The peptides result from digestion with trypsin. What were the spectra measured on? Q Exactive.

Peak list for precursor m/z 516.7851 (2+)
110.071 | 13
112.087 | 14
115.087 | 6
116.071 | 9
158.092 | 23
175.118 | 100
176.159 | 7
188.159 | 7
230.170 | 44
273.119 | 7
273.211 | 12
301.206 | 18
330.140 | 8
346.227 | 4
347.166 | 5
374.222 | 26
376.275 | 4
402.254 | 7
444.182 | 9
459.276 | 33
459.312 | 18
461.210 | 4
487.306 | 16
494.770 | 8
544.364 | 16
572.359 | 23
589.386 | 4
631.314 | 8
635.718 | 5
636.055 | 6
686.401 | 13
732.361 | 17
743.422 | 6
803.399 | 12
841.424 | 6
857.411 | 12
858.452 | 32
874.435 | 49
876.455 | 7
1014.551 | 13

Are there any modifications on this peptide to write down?
Yes. The peptide carries the following: a TMT 6/10/11-plex tag on the N-terminus.

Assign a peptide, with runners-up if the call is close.
- (tmt)-ATGINGDR - very high

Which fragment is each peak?
- 112.087: imm. R-NH3
- 158.092: y1-NH3
- 175.118: y1
- 230.170: whole tag
- 273.119: y2-NH3
- 273.211: a1
- 301.206: b1
- 330.140: y3-NH3
- 347.166: y3
- 402.254: b2
- 444.182: y4-NH3
- 459.276: b3
- 461.210: y4
- 544.364: a4
- 572.359: b4
- 631.314: y6
- 686.401: b5
- 732.361: y7
- 743.422: b6
- 841.424: b7-NH3
- 858.452: b7

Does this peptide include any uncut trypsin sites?
There are none.

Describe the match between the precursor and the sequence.
Taking 516.7854 as the calculated m/z, the error equals -0.6 ppm.

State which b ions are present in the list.
b1, b2, b3, b4, b5, b6 and b7.

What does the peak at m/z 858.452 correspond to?
Ion: b7. m/z: 858.452. Corresponds to the first 7 residues (ATGINGD), charge 1+.